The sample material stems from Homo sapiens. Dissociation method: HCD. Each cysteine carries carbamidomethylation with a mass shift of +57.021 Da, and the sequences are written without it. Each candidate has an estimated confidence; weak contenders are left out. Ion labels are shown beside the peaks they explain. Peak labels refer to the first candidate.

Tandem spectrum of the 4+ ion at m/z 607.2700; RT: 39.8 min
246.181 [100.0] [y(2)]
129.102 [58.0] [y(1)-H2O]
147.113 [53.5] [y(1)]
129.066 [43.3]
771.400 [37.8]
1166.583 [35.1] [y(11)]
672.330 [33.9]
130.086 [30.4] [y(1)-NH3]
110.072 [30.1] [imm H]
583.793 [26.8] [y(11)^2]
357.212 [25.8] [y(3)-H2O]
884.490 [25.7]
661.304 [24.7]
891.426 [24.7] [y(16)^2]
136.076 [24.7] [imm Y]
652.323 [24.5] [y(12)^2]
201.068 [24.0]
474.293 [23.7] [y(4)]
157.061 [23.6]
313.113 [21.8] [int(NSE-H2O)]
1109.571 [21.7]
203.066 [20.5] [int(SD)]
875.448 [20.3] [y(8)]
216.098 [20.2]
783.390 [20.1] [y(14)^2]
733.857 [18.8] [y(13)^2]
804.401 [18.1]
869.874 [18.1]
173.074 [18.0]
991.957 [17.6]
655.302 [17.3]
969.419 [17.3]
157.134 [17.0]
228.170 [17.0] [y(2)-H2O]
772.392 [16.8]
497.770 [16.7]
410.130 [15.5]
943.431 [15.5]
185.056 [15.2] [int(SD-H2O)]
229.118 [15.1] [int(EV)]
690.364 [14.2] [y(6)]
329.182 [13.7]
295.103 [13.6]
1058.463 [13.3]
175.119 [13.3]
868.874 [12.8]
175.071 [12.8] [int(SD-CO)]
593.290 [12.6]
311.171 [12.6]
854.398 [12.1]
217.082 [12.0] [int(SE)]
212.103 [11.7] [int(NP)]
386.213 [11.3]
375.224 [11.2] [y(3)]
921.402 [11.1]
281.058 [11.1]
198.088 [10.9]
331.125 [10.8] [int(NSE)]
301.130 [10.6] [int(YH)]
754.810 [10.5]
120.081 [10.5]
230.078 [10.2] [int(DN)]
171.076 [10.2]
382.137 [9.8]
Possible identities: {"ASDNPCSEVYHGPHANSEVEVK": "99%"}
PTMs: only the fixed ones; Molecular formula: C101H152N30O38S; Matched intensity: 53%; Protein: Carboxypeptidase A4 (CPA4, Q9UI42); Location: 268-289; Protein's organism: Homo sapiens